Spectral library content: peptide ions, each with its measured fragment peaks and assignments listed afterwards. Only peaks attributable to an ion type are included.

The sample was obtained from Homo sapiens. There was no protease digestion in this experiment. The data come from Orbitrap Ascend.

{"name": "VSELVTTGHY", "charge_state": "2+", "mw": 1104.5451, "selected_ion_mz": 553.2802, "productMz": [110.07,136.08,159.11,182.08,187.11,298.14,316.15,319.14,330.17,429.23,477.21,578.26,677.32,790.41,919.45,1006.49], "y": [24,100,14,40,14,26,16,16,20,21,20,65,47,49,31,50], "label": ["immonium H","immonium Y","a2","y1","b2","b3-H2O","b3","y2","internal SEL","b4","y4","y5","y6","y7","y8","y9"]}
Posterior probability: 99%

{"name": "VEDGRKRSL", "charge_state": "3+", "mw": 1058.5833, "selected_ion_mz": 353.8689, "productMz": [112.09,132.10,201.12,219.13,350.22,407.73,503.33,716.45,831.48,942.51,960.52], "y": [1,2,5,1,3,2,3,47,35,16,100], "label": ["immonium R-NH3","y1","a2","y2","y6-NH3²⁺","y7-NH3²⁺","y4","y6","y7","y8-H2O","y8"]}
Posterior probability: 99%